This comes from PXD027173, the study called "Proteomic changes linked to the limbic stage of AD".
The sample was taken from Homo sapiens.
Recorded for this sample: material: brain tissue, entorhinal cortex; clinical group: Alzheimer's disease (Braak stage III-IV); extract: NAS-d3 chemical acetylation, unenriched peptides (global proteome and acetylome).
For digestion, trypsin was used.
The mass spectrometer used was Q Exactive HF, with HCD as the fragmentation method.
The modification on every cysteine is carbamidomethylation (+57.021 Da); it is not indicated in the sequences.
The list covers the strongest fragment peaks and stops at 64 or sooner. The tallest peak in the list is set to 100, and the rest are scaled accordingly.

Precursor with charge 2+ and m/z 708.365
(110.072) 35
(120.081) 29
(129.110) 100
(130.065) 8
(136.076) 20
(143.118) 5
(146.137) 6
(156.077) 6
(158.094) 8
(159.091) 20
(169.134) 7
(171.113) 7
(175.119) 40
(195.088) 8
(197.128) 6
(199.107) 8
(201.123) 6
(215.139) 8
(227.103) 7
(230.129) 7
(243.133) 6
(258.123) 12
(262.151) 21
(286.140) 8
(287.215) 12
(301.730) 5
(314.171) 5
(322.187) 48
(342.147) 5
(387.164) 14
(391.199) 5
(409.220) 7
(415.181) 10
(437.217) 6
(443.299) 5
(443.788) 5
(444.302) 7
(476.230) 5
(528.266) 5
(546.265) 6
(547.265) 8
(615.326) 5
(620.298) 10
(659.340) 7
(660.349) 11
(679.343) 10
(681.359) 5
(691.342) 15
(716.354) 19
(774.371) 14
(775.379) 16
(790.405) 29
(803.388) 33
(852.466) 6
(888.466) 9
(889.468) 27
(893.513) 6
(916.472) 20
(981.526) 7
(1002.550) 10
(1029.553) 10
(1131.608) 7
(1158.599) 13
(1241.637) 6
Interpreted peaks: 175.12 y1 +R; 262.15 y2 +S; 391.20 y3 +E; 716.35 y6 +PLD; 803.39 y7 +S; 916.47 y8 +L; 1029.55 y9 +L; 1158.60 y10 +E; 615.33 y11++ +A; 258.12 b2 +WA; 387.16 b3 +E; 158.09 y1-NH3; 230.13 a2; 314.17 int(AEL); 159.09 W immonium
Ranking:
  WAELLSPLDESR (prob. 99%)
Elemental formula: C63H98N16O21 | Calculated monoisotopic mass: 1414.7092 Da | Matched intensity: 28% | Bonds covered: 9 of 11 | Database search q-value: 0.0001 | Measured neutral mass: 1414.715 Da | Order taken from the database: P7-D9